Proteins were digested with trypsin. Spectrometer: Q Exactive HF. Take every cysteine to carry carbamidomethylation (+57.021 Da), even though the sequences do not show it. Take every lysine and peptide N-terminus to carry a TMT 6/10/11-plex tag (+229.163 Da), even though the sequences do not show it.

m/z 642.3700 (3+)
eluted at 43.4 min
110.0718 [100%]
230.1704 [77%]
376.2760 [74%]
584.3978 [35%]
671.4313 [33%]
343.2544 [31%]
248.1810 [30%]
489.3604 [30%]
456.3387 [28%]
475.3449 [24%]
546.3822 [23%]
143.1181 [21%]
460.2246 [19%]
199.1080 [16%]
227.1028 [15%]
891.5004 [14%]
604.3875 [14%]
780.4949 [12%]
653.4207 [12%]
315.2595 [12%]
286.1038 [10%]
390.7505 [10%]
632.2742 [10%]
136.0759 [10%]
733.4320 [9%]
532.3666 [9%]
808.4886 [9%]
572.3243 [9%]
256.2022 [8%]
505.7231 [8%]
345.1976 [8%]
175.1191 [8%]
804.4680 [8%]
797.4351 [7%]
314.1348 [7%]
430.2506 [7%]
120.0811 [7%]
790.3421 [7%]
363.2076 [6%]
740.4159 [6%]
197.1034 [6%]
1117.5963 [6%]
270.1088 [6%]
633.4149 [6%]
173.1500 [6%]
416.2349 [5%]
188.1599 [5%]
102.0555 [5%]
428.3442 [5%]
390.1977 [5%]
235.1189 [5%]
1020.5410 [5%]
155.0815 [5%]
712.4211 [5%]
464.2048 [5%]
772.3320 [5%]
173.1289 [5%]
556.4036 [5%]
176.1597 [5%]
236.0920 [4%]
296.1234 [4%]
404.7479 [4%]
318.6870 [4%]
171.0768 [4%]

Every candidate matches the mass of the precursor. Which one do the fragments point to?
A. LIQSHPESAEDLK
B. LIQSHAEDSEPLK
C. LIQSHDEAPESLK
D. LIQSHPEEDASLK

Result: A, LIQSHPESAEDLK. Compare the matched b and y ions: 14 for A, 9 for B, 9 for C and 11 for D.

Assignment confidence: 90%
Identified fragments: immonium E at 102.0555, immonium H at 110.0718, PE-CO internal at 199.1080, PE internal at 227.1028, intact tag at 230.1704, HP internal at 235.1189, PES-H2O internal at 296.1234, PES internal at 314.1348, a1 at 315.2595, b1 at 343.2544, y1 at 376.2760, b5 2+ at 404.7479, a2 at 428.3442, b2 at 456.3387, y2 at 489.3604, a3 at 556.4036, b3 at 584.3978, y3 at 604.3875, b4-H2O at 653.4207, b4 at 671.4313, y4 at 733.4320, a5 at 780.4949, y5 at 804.4680, b5 at 808.4886, y6 at 891.5004, y7 at 1020.5410, y8 at 1117.5963